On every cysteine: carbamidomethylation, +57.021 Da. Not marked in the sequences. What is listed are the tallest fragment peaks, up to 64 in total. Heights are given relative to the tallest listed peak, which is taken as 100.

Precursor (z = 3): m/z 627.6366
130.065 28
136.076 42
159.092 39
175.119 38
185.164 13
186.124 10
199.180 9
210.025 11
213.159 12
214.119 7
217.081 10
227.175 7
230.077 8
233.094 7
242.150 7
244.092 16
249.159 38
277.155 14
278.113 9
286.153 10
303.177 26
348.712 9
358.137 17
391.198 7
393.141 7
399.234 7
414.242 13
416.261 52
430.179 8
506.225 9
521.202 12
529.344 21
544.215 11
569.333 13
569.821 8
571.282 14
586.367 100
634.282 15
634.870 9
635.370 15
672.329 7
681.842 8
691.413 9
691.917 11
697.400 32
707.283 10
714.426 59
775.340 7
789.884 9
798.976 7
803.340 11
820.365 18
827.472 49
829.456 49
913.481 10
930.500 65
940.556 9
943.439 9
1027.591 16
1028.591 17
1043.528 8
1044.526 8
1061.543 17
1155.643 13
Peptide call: IYNDQWMTDQGLLQR
Estimated probability: 99%
Formula: C82H125N23O26S | Theoretical neutral mass: 1879.8887 Da | Intensity explained: 70% | Bonds covered: 13 of 14 | Protein match: Cysteine synthase B (PA0399, Q9I6A1) | Position in protein: 312-326 | Organism: Pseudomonas aeruginosa | Residues the ladder does not order: I1-Y2
Fragment matches: 175.119: y1, 303.177: y2, 416.261: y3, 529.344: y4, 586.367: y5, 714.426: y6, 829.456: y7, 930.500: y8, 1061.543: y9, 277.155: b2, 391.198: b3, 506.225: b4, 634.282: b5, 820.365: b6, 286.153: y2-NH3, 399.234: y3-NH3, 697.400: y6-NH3, 913.481: y8-NH3, 1043.528: y9-H2O, 803.340: b6-NH3, 249.159: a2, 199.180: int LL-CO, 217.081: int TD, 227.175: int LL, 230.077: int ND, 233.094: int MT, 242.150: int LQ, 244.092: int DQ, 278.113: int YN, 358.137: int NDQ, 393.141: int YND, 521.202: int YNDQ, 544.215: int NDQW, 136.076: imm Y, 159.092: imm W, 1044.526: y9-H2O+i

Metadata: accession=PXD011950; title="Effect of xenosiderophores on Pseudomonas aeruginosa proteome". Biological source: Pseudomonas aeruginosa PAO1. Sample details: strain: PAO1; material: cell lysate; medium: iron-starvation medium. Proteins were cut into peptides with trypsin. Instrument | Q Exactive.